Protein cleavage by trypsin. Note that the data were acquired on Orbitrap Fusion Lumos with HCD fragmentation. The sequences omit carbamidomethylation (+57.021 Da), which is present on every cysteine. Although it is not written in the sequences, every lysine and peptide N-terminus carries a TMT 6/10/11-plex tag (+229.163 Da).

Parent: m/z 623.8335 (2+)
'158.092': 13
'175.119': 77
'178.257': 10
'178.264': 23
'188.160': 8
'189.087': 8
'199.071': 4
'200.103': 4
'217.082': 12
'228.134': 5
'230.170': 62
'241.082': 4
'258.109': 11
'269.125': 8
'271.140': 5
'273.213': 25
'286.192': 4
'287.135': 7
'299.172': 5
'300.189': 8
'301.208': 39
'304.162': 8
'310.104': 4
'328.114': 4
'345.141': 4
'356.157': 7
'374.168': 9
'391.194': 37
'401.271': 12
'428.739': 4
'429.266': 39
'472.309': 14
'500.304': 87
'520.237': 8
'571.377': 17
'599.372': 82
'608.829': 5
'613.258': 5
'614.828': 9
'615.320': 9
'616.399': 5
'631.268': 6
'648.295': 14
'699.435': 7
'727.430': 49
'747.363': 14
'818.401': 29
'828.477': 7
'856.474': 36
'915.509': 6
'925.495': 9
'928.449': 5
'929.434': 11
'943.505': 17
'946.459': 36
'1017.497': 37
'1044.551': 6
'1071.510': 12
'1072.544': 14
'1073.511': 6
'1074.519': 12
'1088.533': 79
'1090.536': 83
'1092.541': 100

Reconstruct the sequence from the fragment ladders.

The precursor, m/z 623.8335 with charge state 2+, has neutral mass 1245.652 Da.

We read the y series from the C-terminus, starting from water plus a proton (19.018):
y1 175.119: +156.101 = R
y2 304.162: +129.043 = E
y3 391.194: +87.032 = S
y4 520.237: +129.043 = E
y5 648.295: +128.058 = Q
y6 747.363: +99.068 = V
y7 818.401: +71.038 = A
y8 946.459: +128.058 = Q
The gap from the last y ion to the whole peptide (MH+) is 300.20, which corresponds to A with the terminal +229.16

Here is the b series, read from the N-terminus and starting from a proton (1.007):
b1 301.208: +300.201 = A with the terminal +229.16
b2 429.266: +128.058 = Q
b3 500.304: +71.038 = A
b4 599.372: +99.068 = V
b5 727.430: +128.058 = Q
b6 856.474: +129.044 = E
b7 943.505: +87.031 = S
b8 1072.544: +129.039 = E
Subtract the last b ion from the whole peptide (MH+, less water): 156.11 = R

This spectrum was matched to AQAVQESER, which has a computed mass of 1245.652 Da.

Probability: 99%
Marked peaks:
  158.092 y1-NH3
  175.119 y1
  189.087 int(ES-CO)
  199.071 int(ES-H2O)
  200.103 int(QA)
  217.082 int(ES)
  228.134 int(VQ)
  230.170 tag ion
  258.109 int(QE)
  273.213 a1
  287.135 y2-NH3
  299.172 int(QAV)
  301.208 b1
  304.162 y2
  345.141 int(QES)
  374.168 y3-NH3
  391.194 y3
  401.271 a2
  429.266 b2
  472.309 a3
  500.304 b3
  520.237 y4
  571.377 a4
  599.372 b4
  614.828 precursor-H2O²⁺
  615.320 precursor-NH3²⁺
  631.268 y5-NH3
  648.295 y5
  699.435 a5
  727.430 b5
  747.363 y6
  818.401 y7
  828.477 a6
  856.474 b6
  915.509 a7
  925.495 b7-H2O
  928.449 y8-H2O
  929.434 y8-NH3
  943.505 b7
  946.459 y8
  1044.551 a8
  1072.544 b8